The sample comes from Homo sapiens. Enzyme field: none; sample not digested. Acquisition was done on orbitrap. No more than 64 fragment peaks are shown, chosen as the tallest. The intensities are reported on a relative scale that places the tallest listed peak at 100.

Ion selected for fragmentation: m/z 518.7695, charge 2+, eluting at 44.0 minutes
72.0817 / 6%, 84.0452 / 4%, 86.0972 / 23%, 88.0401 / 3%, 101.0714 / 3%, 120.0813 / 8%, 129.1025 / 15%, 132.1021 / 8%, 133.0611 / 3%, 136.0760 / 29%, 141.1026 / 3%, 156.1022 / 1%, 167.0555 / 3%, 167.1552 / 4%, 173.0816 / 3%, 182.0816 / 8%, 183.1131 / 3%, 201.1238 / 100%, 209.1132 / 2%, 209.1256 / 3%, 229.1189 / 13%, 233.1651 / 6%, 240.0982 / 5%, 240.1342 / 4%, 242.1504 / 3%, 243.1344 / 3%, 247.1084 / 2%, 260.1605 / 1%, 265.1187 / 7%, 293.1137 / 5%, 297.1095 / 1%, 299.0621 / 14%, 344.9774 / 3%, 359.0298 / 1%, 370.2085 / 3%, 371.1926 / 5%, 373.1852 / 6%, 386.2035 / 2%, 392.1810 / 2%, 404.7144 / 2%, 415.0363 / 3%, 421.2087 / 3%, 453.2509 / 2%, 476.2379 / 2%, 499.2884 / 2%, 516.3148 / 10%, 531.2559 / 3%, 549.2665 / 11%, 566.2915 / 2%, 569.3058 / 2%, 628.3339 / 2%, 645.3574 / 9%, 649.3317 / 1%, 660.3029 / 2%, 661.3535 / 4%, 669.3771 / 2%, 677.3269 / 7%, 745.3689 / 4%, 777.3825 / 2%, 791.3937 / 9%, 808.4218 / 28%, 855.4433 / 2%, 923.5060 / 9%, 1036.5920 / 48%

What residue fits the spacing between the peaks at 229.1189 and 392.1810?
It works out to 163.0621, which fits tyrosine (Y) (residue mass 163.0633).

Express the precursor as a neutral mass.
1035.524 Da, obtained as 2 × (m/z − 1.00728).

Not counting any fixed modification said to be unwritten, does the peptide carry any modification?
Modifications to report: none.

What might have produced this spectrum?
DIYEKQQL
Match probability: 99%

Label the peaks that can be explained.
| m/z | ion |
|---|---|
| 201.1238 | a_2 |
| 136.0760 | Y immonium |
| 808.4218 | y_6 |
| 86.0972 | L/I immonium |
| 229.1189 | b_2 |
| 549.2665 | int. YEKQ |
| 516.3148 | y_4 |
| 791.3937 | y_6-NH3 |
| 645.3574 | y_5 |
| 132.1021 | y_1 |
| 265.1187 | int. YE-CO |
| 293.1137 | int. YE |
| 371.1926 | y_3-NH3 |
| 84.0452 | E-H2O immonium |
| 243.1344 | y_2-NH3 |
| 421.2087 | int. YEK |
| 242.1504 | y_2-H2O |
| 370.2085 | y_3-H2O |
| 101.0714 | Q immonium |
| 88.0401 | a_1 |
| 499.2884 | y_4-NH3 |
| 404.7144 | y_6(2+) |
| 628.3339 | y_5-NH3 |
| 386.2035 | int. EKQ |
| 392.1810 | b_3 |
| 777.3825 | b_6 |
| 260.1605 | y_2 |

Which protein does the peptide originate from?
Ankyrin repeat and MYND domain-containing protein 2 (ANKMY2, Q8IV38), residues 362 to 369.

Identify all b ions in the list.
b2, b3 and b6.

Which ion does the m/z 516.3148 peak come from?
m/z 516.3148 represents y_4, namely the last 4 residues (KQQL), charge 1+.